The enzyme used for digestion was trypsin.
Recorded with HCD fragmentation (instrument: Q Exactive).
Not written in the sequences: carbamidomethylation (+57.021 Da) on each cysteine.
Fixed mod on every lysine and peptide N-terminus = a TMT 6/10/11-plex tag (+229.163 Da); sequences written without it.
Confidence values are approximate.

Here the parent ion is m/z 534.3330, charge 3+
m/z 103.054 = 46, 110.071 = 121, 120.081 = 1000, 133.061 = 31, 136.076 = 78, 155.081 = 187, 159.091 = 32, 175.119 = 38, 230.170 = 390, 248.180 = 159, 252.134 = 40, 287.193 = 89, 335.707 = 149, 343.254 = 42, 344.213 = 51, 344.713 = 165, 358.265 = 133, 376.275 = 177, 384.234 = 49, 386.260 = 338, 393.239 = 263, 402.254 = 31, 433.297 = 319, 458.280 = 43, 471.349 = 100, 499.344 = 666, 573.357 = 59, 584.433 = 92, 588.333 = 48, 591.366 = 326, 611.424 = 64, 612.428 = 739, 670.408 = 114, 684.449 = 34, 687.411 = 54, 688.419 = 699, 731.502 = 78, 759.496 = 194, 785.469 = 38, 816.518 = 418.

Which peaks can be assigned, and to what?
y1 +K at 376.275, y2 +G at 433.297, y4 +GT at 591.366, y5 +P at 688.419, y5^2+ at 344.713, y6 +P at 785.469, y6^2+ at 393.239, b1 +G at 287.193, b2 +V at 386.260, b3 +L at 499.344, b4 +L at 612.428, b5 +F at 759.496, b6 +G at 816.518, y4-18 at 573.357, y5-18 at 670.408, y5-18^2+ at 335.707, y6-18^2+ at 384.234, a2 at 358.265, a3 at 471.349, a4 at 584.433, a5 at 731.502, internal GP at 155.081, internal GPP at 252.134, immonium F at 120.081, intact tag at 230.170

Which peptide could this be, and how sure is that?
GVLLFGPPGTGK
Est. probability: 0.99

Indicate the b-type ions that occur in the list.
b1, b2, b3, b4, b5 and b6.